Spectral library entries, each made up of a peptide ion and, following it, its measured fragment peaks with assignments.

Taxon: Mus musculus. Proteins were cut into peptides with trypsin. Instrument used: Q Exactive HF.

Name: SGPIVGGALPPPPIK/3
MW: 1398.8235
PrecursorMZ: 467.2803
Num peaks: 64
117.066 2 a2
126.055 11
129.102 7 y1-H2O
130.086 5 y1-NH3
143.118 2
147.113 10 y1
167.118 4 int PP-CO
183.149 19 int PI-CO
195.112 11 int PP
211.144 11 int PI
228.170 2
240.170 2
242.113 6 b3
257.160 2
268.165 5 int GPI
276.180 15 y5^2
284.658 2
285.155 2 int VGGA
299.171 2 int GGAL
308.195 2 int LPP
310.212 5 int PIV
324.707 55 y6^2
326.206 9
327.201 12 a4
330.140 2
337.187 6 b4-H2O
339.237 4 y3-H2O
353.217 5
355.196 7 b4
357.249 13 y3
367.233 2 int GPIV
381.213 4
381.248 2 y7^2
389.217 2 int PPPP
405.249 4 int LPPP
423.259 5
424.256 2 int PIVGG
426.270 4 a5
436.254 4 b5-H2O
436.291 5 y4-H2O
454.265 9 b5
454.301 67 y4
474.307 2
480.280 2
495.290 7 int PIVGGA
502.300 8 int PPPPI
520.310 6
522.266 4
526.257 2
532.286 2
533.343 4
540.274 7
550.296 7 b7-H2O
551.354 64 y5
552.313 2
568.308 9 b7
593.339 2
603.324 2
608.374 2
611.348 8 a8
621.335 16 b8-H2O
630.395 2
639.344 24 b8
648.406 100 y6
Estimated probability: 99%

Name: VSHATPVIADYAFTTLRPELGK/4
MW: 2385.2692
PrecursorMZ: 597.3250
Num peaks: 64
101.071 5
110.072 16 imm H
120.081 41 imm F
129.103 10 y1-H2O
130.086 4 y1-NH3
133.086 10
136.076 52 imm Y
147.113 13 y1
159.077 5
169.097 5 b2-H2O
169.133 10
186.087 12
199.181 5
201.123 100
204.134 6 y2
207.112 5
217.134 14
229.118 33
242.150 11
245.129 9
251.103 11
254.149 9
262.151 77
279.098 10
282.145 5
288.120 5
297.156 11 b6^2
299.172 12
317.217 5 y3
350.135 13 int ADY
356.193 15
360.158 10
377.180 18
380.202 15
395.206 5 b4
410.203 10
467.227 17
469.275 10
496.251 18 b5
524.296 12
535.286 5
543.311 8 y5
569.339 9
579.321 13
580.308 17
581.336 18 y10^2
591.310 16
616.853 15 y11^2
658.379 12
692.376 29 b7
693.368 10
698.383 6 y12^2
714.925 22
755.897 16 y13^2
759.397 14
780.445 32
791.912 11
792.430 4
913.543 11 y8
950.539 8
1014.597 16 y9
1161.654 5 y10
1215.447 4
1299.709 5
Estimated probability: 99%

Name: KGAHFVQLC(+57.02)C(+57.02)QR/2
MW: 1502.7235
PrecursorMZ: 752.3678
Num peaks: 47
110.071 25 imm H
129.102 7
175.119 19 y1
209.103 5 int AH
210.026 31
214.636 27
257.138 5 int HF-CO
257.161 5 b3
266.125 5 int GAH
285.134 16 int HF
349.199 5
366.223 9 a4
376.209 6 b4-H2O
394.218 51 b4
413.193 5 int GAHF
463.206 8 y3
512.262 6 b9-H2O^2
513.292 16 a5
541.288 21 b5
597.216 11
606.213 5 y4-NH3
612.364 7 a6
621.356 13
623.236 27 y4
624.290 52 y9^2
636.241 6
636.300 6
636.356 5
640.356 16 b6
646.509 5
659.808 20 y10^2
679.976 5
688.322 47 y11^2
721.067 9
726.630 5
736.322 29 y5
743.364 22 p-H2O^2
743.857 52 p-NH3^2
768.412 13 b7
864.381 57 y6
881.499 7 b8
963.448 78 y7
1041.550 6
1110.516 100 y8
1247.576 16 y9
1318.617 6 y10
1375.642 7 y11
Estimated probability: 99%

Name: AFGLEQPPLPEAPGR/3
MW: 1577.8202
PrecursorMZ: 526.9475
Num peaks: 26
101.071 10 imm Q
102.055 11 imm E
120.081 45 imm F
129.067 8
129.102 10
130.086 9
136.076 18
175.119 35 y1
191.118 31 a2
199.107 9
201.123 14
288.203 10
312.164 8 y3-NH3
313.665 60 y6^2
314.171 17
325.139 100
329.192 11 y3
343.149 36
396.179 55
400.229 36 y4
467.259 30 y9^2
529.271 12 y5
626.325 95 y6
646.317 30 b6
743.366 10 b7
836.455 11 y8
Estimated probability: 99%

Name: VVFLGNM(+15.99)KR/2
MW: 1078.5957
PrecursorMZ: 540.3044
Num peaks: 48
102.055 10
110.071 24
120.081 64 imm F
129.102 41
130.086 21
136.075 30
141.102 7
147.113 33
167.055 9
167.118 7
171.149 100 a2
173.128 26
175.119 46 y1
176.019 8
178.053 13
185.164 11
199.144 72 b2
201.123 10
210.025 14
212.103 7
215.139 26
217.137 8
219.149 12
233.094 7
233.165 23
243.134 27
258.022 40
294.027 7
300.061 8
301.058 37
303.055 13
311.159 7 y5^2
335.702 8 y6-CH4SO^2
346.212 25 b3
367.702 11 y6^2
388.729 24
419.030 7
441.236 58 y7^2
490.264 11
490.769 28 y8^2
536.280 12
557.314 37 y5-CH4SO
621.312 59 y5
670.400 20 y6-CH4SO
734.396 31 y6
759.428 7
817.470 43 y7-CH4SO
881.463 69 y7
Estimated probability: 99%